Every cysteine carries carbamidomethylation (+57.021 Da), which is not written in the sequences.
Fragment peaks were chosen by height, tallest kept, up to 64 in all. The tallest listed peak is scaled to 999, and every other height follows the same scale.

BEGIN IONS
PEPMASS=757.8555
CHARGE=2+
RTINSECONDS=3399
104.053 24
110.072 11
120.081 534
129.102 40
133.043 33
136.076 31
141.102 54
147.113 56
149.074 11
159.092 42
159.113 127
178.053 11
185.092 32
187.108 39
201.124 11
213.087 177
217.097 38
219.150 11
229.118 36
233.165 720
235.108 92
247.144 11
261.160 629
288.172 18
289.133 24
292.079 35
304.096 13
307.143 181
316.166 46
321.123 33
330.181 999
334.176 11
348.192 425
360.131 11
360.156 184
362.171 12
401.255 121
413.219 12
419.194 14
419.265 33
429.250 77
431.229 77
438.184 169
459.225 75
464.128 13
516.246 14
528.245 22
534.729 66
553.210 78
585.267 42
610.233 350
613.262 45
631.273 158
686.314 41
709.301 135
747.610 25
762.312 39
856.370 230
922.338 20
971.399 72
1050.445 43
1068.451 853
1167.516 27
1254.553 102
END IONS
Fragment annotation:
y1 147.113
y2 307.143
y3 438.184
y4 553.210
y5 610.233
y6 709.301
y7 856.370
y8 971.399
y9 1068.451
y9^2 534.729
y10 1167.516
y11 1254.553
b2 261.160
b3 348.192
y1-18 129.102
y2-18 289.133
y9-18 1050.445
b3-18 330.181
b4-18 429.250
a2 233.165
int SV-28 159.113
int PD-28 185.092
int SV 187.108
int PD 213.087
int FS-18 217.097
int FV-28 219.150
int FS 235.108
int FV 247.144
int MC 292.079
int GDM 304.096
int FSV-18 316.166
int FSV 334.176
int PDF 360.156
int DFV 362.171
int DFVG 419.194
int FSVP 431.229
int VPDF 459.225
int GDMC 464.128
int PDFVG 516.246
int PDFVGD 631.273
imm(M) 104.053
imm(F) 120.081
imm(C(cam)) 133.043
Candidate peptides:
#1 LFSVPDFVGDMCK: confident
PTMs: only the fixed ones; Matched intensity: 91%; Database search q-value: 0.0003

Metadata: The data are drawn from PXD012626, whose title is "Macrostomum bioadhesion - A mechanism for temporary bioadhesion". The sample was sourced from Macrostomum lignano. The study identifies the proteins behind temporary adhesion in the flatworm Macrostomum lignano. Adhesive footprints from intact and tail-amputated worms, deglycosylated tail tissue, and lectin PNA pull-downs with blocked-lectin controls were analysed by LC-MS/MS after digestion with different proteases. The protease here was trypsin. Instrument used: Q Exactive. Fragmentation used: HCD.